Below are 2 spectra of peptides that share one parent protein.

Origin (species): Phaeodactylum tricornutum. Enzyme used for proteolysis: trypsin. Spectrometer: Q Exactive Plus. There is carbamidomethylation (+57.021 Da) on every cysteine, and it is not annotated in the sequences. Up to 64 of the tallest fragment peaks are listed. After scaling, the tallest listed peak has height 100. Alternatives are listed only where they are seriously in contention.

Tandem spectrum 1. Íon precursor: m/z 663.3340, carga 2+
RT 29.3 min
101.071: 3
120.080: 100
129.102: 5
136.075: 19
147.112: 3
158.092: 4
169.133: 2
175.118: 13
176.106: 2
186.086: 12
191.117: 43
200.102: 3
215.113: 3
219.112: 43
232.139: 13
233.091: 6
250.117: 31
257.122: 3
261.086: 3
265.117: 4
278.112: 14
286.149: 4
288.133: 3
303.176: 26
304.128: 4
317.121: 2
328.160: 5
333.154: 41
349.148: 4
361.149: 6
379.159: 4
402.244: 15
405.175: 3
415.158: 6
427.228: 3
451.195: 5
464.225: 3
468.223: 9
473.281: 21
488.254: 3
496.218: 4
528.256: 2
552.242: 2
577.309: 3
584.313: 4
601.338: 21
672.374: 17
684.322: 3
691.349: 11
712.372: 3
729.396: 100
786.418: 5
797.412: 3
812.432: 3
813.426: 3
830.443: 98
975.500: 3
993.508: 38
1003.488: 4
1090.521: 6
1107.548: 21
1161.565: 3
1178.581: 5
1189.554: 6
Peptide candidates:
  FANYTGAQAVAGR - high, 99%
Fragment matches:
175.118,y1
232.139,y2
303.176,y3
402.244,y4
473.281,y5
601.338,y6
672.374,y7
729.396,y8
830.443,y9
993.508,y10
1107.548,y11
1178.581,y12
219.112,b2
333.154,b3
496.218,b4
158.092,y1-NH3
215.113,y2-NH3
286.149,y3-NH3
584.313,y6-NH3
712.372,y8-NH3
812.432,y9-H2O
975.500,y10-H2O
488.254,y10-H2O^2
1090.521,y11-NH3
1161.565,y12-NH3
191.117,a2
468.223,a4
186.086,AN internal
200.102,AQ internal
250.117,NY-CO internal
257.122,GAQ internal
265.117,YT internal
278.112,NY internal
328.160,GAQA internal
349.148,ANY internal
361.149,NYT-H2O internal
379.159,NYT internal
101.071,Q immonium
120.080,F immonium
136.075,Y immonium

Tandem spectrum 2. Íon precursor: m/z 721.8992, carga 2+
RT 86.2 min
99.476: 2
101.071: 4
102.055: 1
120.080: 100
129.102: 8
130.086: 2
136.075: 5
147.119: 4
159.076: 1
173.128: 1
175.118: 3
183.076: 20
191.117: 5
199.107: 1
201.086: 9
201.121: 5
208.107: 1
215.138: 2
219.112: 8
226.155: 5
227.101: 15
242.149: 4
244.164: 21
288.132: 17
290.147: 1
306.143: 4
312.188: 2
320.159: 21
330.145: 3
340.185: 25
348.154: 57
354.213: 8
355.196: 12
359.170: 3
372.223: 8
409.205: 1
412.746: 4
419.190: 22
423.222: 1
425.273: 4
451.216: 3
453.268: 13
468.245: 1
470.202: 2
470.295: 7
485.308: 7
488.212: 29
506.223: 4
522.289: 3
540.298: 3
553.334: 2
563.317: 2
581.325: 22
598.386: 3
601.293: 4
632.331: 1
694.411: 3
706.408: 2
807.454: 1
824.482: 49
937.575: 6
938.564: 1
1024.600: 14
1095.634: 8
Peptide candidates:
  (ac)-SAFASLPEILQPK - high, 99%
Fragment matches:
244.164,y2
372.223,y3
485.308,y4
598.386,y5
824.482,y7
412.746,y7^2
937.575,y8
1024.600,y9
1095.634,y10
201.086,b2
348.154,b3
419.190,b4
506.223,b5
129.102,y1-H2O
130.086,y1-NH3
226.155,y2-H2O
354.213,y3-H2O
355.196,y3-NH3
807.454,y7-NH3
183.076,b2-H2O
330.145,b3-H2O
488.212,b5-H2O
601.293,b6-H2O
102.055,a1
320.159,a3
159.076,AS internal
173.128,SL-CO internal
191.117,AF-CO internal
199.107,PE-CO internal
201.121,SL internal
219.112,AF internal
227.101,PE internal
242.149,LQ internal
288.132,FAS-H2O internal
290.147,AFA internal
306.143,FAS internal
340.185,LPE internal
453.268,LPEI internal
581.325,PEILQ internal
101.071,Q immonium
120.080,F immonium

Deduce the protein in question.
40S ribosomal protein SA (PTTT1_LOCUS25062, A0A8J9T479).

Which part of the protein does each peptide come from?
SAFASLPEILQPK (2-14), FANYTGAQAVAGR (93-105).

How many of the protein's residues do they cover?
The covered part amounts to 26 of 220 residues (12%).